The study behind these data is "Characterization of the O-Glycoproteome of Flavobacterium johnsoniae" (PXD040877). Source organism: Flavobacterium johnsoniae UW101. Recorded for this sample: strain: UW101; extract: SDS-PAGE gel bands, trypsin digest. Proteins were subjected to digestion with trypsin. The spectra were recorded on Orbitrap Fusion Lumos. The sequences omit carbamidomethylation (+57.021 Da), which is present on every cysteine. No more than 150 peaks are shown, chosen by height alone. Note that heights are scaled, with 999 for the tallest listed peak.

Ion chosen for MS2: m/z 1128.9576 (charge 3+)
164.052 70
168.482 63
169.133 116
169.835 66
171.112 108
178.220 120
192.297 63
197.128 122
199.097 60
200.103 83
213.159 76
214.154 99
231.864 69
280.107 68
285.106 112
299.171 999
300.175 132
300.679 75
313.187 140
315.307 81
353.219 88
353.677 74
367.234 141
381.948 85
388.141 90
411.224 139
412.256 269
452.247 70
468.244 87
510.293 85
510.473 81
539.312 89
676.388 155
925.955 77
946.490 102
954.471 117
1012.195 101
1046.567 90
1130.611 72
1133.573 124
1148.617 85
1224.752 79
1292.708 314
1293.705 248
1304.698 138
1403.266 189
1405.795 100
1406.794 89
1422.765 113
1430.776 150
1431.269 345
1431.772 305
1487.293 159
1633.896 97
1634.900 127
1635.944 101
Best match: VAQIIGPVVDVVFNGKDVELPKIYDSLEVTK, 90%
Modified residues: none; Error: -2.4 ppm; Bonds covered: 9 of 30; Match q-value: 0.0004; Protein: ATP synthase subunit beta (atpD, A5FLS1); Residues: 8-38; Taxon: Flavobacterium johnsoniae; Precursor neutral mass: 3383.851 Da; Order not shown by the fragments: V1-A2, G6-D17, V18-E19, P21-I23, Y24-D25, S26-K31
Explained peaks:
- b3, 299.171
- y26++ iso1, 1431.269
- y11, 1292.708
- y26++ iso2, 1431.772
- b4, 412.256
- y11 iso1, 1293.705
- y27++, 1487.293
- y6, 676.388
- y26++, 1430.776
- internal-IGPV, 367.234
- internal-AQI, 313.187
- internal-PVVD, 411.224
- b3 iso1, 300.175
- y30-NH3++, 1634.900
- y8, 954.471
- b2, 171.112
- y12, 1405.795
- y14, 1633.896
- y12 iso1, 1406.794
- internal-GPVV, 353.219
- internal-PVVDV, 510.293